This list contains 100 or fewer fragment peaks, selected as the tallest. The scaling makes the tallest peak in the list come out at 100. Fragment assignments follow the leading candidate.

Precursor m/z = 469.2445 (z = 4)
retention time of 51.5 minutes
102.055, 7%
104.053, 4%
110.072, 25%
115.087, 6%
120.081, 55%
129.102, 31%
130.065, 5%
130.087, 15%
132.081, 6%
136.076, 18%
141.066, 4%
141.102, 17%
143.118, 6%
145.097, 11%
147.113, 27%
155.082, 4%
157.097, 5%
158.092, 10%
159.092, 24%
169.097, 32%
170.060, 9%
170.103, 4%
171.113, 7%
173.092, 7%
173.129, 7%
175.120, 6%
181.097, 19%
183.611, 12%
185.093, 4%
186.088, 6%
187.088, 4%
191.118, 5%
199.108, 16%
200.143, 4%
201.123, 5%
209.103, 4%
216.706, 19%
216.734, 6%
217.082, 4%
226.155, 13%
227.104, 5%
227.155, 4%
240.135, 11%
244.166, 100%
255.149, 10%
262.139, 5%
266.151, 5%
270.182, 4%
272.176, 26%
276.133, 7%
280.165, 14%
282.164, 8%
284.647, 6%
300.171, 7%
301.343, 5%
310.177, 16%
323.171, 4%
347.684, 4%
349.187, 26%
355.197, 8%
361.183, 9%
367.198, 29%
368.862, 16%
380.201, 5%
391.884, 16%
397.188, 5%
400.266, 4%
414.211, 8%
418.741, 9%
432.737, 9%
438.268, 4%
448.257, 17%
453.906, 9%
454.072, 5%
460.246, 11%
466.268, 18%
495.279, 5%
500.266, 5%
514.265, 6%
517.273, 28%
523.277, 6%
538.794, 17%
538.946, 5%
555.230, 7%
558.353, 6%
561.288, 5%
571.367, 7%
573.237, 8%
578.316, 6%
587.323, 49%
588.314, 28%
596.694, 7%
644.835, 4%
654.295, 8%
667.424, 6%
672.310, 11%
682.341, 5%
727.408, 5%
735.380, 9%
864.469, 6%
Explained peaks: 147.113 y1, 310.177 y2, 495.279 y8++, 538.794 y9++, 587.323 y10++, 391.884 y10+++, 644.835 y11++, 300.171 b2, 414.211 b3, 129.102 y1-H2O, 130.087 y1-NH3, 578.316 y10-H2O++, 397.188 b3-NH3, 272.176 a2, 110.072 imm(H), 136.076 imm(Y), 159.092 imm(W)
What it could be:
- WINATDPSARTLTHYK (prob. 99%)
PTMs: none
Formula: C84H128N24O25
Calculated monoisotopic mass: 1872.9482 Da
Backbone bonds with an ion: 8 of 15

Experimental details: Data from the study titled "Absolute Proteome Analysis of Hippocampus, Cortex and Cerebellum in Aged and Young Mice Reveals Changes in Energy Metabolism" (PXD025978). The biological material was derived from Mus musculus. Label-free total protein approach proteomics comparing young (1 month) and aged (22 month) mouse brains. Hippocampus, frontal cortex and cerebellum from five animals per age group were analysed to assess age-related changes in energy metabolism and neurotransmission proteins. Digested with trypsin. MS/MS on Q Exactive HF, fragmentation by HCD.